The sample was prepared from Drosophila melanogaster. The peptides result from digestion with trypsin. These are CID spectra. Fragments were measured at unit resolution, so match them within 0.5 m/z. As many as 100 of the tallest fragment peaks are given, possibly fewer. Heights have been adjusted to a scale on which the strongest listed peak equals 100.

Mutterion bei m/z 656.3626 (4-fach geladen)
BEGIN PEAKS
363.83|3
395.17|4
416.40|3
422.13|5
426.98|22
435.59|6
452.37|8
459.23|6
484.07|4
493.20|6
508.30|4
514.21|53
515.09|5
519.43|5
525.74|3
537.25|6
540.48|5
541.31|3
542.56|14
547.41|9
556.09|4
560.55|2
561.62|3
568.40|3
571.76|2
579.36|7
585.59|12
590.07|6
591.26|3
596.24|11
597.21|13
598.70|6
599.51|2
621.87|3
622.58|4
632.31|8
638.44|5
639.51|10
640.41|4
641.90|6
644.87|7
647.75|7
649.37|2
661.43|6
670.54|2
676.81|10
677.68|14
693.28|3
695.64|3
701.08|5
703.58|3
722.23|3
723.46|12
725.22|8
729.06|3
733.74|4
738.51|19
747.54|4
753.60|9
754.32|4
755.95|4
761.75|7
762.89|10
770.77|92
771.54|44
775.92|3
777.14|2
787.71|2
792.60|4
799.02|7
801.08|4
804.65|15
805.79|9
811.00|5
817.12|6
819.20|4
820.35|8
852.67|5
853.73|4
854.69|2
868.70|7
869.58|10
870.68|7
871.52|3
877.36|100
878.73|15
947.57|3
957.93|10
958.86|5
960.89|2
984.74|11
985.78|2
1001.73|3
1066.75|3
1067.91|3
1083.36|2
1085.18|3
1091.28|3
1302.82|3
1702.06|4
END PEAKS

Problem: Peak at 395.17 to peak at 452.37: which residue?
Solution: The difference is 57.20, which corresponds to glycine (G), residue mass 57.02.

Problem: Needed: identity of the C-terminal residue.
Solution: Histidine, symbol H.

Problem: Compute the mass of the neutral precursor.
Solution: 2621.421 Da = 4 × (m/z − 1.00728).

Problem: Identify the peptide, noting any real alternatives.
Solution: LVELTNTVNVPQEIIHLIGSGPAAH, probability 99%

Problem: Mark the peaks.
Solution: 395.17 y4+, 452.37 y5+, 514.21 y15+++, 542.56 b10++, 547.41 y16+++, 596.24 y7+, 670.54 b6+, 723.46 y21+++, 753.60 b7-H2O+, 770.77 y15++, 820.35 y16++, 877.36 y17++, 957.93 b17++, 984.74 b9+, 985.78 b9+ isotope

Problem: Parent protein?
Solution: Vitellogenin-2 (Yp2, P02844), residues 236 to 260 (other genes whose proteins hold it: 1).